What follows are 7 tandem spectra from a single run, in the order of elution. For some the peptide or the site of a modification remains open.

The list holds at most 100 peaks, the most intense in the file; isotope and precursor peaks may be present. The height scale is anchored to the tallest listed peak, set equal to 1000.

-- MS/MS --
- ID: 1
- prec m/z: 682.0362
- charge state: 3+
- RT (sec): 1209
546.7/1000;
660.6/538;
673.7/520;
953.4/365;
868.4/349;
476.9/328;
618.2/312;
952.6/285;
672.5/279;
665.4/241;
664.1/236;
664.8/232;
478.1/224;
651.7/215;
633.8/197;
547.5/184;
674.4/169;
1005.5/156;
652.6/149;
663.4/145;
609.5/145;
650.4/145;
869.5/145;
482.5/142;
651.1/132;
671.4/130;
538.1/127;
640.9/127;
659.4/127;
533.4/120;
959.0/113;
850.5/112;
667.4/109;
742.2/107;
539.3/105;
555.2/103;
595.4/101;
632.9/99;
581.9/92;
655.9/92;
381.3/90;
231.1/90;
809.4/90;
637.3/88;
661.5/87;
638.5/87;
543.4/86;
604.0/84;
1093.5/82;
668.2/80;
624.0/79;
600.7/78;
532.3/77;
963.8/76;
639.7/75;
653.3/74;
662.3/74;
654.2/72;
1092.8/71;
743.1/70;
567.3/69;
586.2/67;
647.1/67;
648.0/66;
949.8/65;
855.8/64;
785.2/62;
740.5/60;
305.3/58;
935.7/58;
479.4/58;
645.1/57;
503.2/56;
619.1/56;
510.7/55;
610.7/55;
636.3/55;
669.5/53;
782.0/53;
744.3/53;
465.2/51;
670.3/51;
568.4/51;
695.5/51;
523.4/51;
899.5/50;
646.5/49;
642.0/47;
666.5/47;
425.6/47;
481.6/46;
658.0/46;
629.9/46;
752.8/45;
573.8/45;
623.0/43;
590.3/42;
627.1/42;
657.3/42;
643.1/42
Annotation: 546.7 is b10 2+, 476.9 is y9 2+, 952.6 is y9, 651.7 is b12 2+, 650.4 is b6, 482.5 is b9 2+, 671.4 is y6, 959.0 is y18 2+, 850.5 is b8, 595.4 is b11 2+, 231.1 is y2-NH3, 543.4 is y5
Likeliest peptide: KKGQHAAEIQ(deam)PLAQSHATK
P(correct): 0.95
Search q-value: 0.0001
Protein's organism: Mus musculus
Observed mass: 2043.087 Da

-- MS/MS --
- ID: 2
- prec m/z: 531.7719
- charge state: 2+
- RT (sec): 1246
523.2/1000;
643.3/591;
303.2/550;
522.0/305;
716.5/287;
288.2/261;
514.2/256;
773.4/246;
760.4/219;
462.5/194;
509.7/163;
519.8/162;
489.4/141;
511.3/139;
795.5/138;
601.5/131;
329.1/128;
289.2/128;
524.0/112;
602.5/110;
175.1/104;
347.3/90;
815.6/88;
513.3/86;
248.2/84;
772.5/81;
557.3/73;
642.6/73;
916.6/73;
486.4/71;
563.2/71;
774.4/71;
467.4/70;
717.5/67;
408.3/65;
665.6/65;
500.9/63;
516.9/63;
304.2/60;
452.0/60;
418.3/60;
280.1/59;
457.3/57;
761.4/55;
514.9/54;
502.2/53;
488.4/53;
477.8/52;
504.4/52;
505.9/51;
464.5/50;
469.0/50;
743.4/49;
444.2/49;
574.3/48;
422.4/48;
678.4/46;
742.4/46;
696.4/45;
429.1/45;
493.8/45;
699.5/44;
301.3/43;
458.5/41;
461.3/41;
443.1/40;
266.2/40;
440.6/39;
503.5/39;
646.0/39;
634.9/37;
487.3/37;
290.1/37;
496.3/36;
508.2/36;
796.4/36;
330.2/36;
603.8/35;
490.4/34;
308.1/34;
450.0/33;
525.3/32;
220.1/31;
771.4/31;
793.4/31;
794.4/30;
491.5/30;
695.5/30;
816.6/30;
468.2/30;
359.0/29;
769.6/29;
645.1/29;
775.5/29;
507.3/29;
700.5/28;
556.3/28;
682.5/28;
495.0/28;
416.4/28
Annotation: 523.2 is prec-H2O 2+, 303.2 is y2, 716.5 is y6, 760.4 is b7, 489.4 is y4, 329.1 is b3-H2O, 175.1 is y1, 347.3 is b3, 815.6 is y7, 248.2 is b2, 557.3 is b5-NH3, 717.5 is y6 M+1, 418.3 is y3, 761.4 is b7 M+1, 743.4 is b7-NH3, 444.2 is b4-NH3, 574.3 is b5, 742.4 is b7-H2O, 461.3 is b4, 490.4 is y4 M+1, 816.6 is y7 M+1, 556.3 is b5-H2O
Likeliest peptide: C(cam)SVNLAN(deam)KR
P(correct): 0.99
Protein's organism: Mus musculus
Observed mass: 1061.529 Da

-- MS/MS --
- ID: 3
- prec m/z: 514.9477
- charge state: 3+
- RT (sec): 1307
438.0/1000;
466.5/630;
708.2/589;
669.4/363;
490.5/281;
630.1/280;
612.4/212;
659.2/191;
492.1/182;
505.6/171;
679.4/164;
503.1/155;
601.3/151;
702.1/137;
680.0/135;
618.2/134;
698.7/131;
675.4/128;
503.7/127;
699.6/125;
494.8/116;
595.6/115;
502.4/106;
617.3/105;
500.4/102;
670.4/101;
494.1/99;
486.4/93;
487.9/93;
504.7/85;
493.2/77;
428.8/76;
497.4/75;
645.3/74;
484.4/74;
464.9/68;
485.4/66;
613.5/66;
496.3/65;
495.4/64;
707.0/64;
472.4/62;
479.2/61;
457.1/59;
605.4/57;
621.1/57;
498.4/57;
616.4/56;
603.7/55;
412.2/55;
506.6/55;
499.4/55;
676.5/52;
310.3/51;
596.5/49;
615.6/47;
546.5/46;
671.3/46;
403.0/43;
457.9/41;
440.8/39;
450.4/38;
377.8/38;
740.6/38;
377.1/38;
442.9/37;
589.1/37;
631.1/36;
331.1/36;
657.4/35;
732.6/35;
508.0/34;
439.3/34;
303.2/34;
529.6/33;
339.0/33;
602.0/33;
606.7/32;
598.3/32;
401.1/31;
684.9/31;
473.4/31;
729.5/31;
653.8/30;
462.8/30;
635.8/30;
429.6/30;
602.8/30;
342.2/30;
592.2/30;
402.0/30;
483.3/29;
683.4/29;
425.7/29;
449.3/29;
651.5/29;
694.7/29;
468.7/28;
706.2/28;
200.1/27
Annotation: no assignments
Likeliest peptide: not identified
Observed mass: 1541.821 Da

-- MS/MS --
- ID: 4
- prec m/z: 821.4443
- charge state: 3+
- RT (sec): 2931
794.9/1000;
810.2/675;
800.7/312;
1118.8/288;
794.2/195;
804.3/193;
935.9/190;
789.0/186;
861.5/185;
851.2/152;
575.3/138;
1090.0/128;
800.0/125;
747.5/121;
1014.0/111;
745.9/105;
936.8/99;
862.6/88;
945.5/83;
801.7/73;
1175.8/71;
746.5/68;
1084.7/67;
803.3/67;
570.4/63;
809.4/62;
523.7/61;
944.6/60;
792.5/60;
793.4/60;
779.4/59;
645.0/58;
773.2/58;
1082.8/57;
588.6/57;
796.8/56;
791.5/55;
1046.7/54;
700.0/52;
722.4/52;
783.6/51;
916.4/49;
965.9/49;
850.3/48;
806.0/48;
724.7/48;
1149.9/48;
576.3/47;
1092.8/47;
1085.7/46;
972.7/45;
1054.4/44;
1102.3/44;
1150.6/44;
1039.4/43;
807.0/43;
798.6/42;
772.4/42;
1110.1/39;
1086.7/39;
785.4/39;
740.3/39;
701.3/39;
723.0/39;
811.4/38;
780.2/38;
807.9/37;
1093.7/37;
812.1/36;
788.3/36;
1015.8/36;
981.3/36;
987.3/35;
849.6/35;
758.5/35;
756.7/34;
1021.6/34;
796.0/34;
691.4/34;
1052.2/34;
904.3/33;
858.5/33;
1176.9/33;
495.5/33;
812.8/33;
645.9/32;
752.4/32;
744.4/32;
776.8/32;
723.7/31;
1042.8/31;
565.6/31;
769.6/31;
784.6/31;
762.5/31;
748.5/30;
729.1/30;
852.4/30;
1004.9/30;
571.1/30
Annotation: no assignments
Likeliest peptide: no confident match
Observed mass: 2461.311 Da

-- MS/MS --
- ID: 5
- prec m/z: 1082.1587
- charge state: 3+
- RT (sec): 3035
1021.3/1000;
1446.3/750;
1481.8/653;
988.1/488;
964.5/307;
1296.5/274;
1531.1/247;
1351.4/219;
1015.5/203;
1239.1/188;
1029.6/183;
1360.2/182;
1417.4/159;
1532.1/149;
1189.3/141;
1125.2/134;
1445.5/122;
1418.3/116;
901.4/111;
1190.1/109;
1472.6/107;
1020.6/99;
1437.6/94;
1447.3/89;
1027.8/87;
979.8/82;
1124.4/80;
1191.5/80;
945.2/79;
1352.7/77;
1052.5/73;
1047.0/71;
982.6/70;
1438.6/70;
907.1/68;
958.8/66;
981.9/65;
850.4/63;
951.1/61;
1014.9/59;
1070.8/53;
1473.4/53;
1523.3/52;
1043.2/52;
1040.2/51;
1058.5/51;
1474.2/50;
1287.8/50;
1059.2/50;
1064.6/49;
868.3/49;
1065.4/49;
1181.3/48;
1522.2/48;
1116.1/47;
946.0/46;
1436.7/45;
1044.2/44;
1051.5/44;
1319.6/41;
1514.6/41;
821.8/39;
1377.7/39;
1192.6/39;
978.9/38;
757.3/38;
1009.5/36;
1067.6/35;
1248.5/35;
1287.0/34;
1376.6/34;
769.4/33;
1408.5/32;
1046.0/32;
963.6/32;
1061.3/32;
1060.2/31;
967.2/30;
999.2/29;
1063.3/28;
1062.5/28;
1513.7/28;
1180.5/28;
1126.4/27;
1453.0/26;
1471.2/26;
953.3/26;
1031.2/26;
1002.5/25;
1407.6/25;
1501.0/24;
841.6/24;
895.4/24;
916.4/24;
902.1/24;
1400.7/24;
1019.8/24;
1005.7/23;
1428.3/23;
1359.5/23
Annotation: 1021.3 is y25 3+, 988.1 is y24 3+, 964.5 is y23 3+, 1531.1 is y25 2+, 1417.4 is y22 2+, 1189.3 is y18 2+, 1445.5 is y23 2+, 1027.8 is b18 2+, 1124.4 is y17 2+, 1191.5 is y9, 1319.6 is y10, 1192.6 is y9 M+1, 1513.7 is y11, 916.4 is y7
Likeliest peptide: AIVAGDQNVEYKGTVWH(cam)KDC(cam)FTC(cam)SNC(cam)K
P(correct): 0.45
Next best: AIVAGDQNVEYKGTVWHK(cam)DC(cam)FTC(cam)SNC(cam)K (prob. 0.15); AIVAGDQNVEYKGTVWHKD(cam)C(cam)FTC(cam)SNC(cam)K (prob. 0.05); anything else (prob. 0.35)
Localization is not certain.
Observed mass: 3243.454 Da

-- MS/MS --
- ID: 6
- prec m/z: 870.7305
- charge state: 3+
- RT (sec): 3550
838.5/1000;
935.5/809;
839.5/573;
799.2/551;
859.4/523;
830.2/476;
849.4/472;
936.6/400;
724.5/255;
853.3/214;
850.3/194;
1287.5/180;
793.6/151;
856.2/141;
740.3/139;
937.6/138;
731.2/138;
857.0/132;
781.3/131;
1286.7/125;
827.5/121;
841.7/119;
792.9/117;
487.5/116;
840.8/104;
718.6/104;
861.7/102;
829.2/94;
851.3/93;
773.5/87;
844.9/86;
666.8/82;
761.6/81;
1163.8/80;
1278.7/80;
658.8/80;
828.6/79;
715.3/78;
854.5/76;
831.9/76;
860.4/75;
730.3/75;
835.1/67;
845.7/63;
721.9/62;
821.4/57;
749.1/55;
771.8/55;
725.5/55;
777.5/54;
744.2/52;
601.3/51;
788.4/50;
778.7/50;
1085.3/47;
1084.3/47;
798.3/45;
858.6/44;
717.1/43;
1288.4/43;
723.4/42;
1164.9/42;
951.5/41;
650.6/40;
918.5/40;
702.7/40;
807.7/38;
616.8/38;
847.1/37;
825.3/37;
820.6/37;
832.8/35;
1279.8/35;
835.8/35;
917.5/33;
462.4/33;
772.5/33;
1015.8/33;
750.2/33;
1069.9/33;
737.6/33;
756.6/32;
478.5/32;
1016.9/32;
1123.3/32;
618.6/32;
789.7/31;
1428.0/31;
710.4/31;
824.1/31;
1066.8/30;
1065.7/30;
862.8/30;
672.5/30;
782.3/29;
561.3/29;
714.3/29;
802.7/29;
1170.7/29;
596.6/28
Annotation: no assignments
Likeliest peptide: unassigned
Observed mass: 2609.170 Da

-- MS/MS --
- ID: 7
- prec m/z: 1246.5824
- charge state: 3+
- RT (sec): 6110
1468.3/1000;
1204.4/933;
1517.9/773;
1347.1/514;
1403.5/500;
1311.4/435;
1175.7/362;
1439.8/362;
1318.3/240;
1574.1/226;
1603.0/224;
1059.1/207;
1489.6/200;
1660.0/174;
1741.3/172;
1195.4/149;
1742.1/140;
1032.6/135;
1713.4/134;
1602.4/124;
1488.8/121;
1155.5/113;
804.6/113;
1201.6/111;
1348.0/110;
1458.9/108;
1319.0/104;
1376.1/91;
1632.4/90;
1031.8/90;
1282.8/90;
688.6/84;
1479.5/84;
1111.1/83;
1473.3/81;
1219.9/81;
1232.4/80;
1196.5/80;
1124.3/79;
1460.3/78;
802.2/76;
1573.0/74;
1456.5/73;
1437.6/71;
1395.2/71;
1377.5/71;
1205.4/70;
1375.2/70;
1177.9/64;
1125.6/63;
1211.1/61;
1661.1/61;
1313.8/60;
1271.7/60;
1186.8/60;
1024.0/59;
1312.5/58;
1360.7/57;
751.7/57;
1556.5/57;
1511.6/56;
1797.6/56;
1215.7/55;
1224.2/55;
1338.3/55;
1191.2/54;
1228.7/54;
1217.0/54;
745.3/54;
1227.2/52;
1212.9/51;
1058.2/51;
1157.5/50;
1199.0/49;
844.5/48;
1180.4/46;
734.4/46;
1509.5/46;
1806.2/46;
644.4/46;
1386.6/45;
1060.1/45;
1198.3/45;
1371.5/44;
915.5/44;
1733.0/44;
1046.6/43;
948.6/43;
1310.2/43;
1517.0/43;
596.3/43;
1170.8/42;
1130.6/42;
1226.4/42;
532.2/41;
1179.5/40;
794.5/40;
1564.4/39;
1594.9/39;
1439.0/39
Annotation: 1204.4 is y20 2+, 1347.1 is y23 2+, 1403.5 is y24 2+, 1311.4 is y22 2+, 1574.1 is y27 2+, 1660.0 is y29 2+, 1741.3 is y30 2+, 1602.4 is y28 2+, 804.6 is b8, 1201.6 is b12-NH3, 1458.9 is y25-H2O 2+, 1031.8 is y17 2+, 688.6 is y17 3+, 1479.5 is b27 2+, 1111.1 is b21-H2O 2+, 1271.7 is y10, 1386.6 is y11, 915.5 is b9-H2O, 1046.6 is b10
Likeliest peptide: AGQYDGLVELATIC(cam)ALC(cam)NDSSLDFNETK(cam)GVYEK
P(correct): 0.15
Next best: AGQYDGLVELATIC(cam)ALC(cam)NDSSLDFNETKGVYE(cam)K (prob. 0.10); AGQYDGLVELATIC(cam)ALC(cam)NDSSLDFNE(cam)TKGVYEK (prob. 0.05); anything else (prob. 0.70)
Localization is not certain.
Observed mass: 3736.725 Da

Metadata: The sample under study is from Mus musculus. Sample details: strain: C57BL/6J; material: soleus muscle; treatment: hypergravity. Proteolysis: trypsin. Measurements were performed with LTQ Orbitrap Elite as the instrument. Fragments were measured at unit resolution, so match them within 0.5 m/z.